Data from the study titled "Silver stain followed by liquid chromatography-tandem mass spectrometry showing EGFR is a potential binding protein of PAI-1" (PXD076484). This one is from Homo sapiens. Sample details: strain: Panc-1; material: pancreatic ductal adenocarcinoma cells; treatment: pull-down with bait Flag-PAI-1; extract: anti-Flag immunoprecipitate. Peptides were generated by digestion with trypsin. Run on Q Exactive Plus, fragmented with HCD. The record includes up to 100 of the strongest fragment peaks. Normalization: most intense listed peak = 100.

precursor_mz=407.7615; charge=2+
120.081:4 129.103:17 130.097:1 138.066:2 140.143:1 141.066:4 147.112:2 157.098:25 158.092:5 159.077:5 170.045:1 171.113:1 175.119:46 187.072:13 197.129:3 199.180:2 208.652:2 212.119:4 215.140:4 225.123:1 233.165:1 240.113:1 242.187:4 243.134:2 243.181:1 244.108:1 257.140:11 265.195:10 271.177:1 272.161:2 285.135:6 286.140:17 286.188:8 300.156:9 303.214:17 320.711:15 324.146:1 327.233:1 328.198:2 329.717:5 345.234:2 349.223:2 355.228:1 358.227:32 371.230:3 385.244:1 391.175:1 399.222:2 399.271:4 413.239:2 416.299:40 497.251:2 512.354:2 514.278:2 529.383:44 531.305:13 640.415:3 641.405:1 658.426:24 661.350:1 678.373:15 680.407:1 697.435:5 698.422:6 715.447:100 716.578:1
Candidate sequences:
1. EGVIKIR, 60%
Measured neutral mass: 813.508 Da
Matched peaks: {"y(1)": 175.119, "y(4)": 529.383, "y(3)": 416.299, "b(3)": 286.140, "b(2)": 187.072, "y(4)++": 265.195, "a(2)": 159.077, "y(1)-NH3": 158.092, "y(3)-NH3": 399.271, "a(4)": 371.230, "y(4)-NH3": 512.354, "b(4)": 399.222, "y(2)-NH3": 271.177}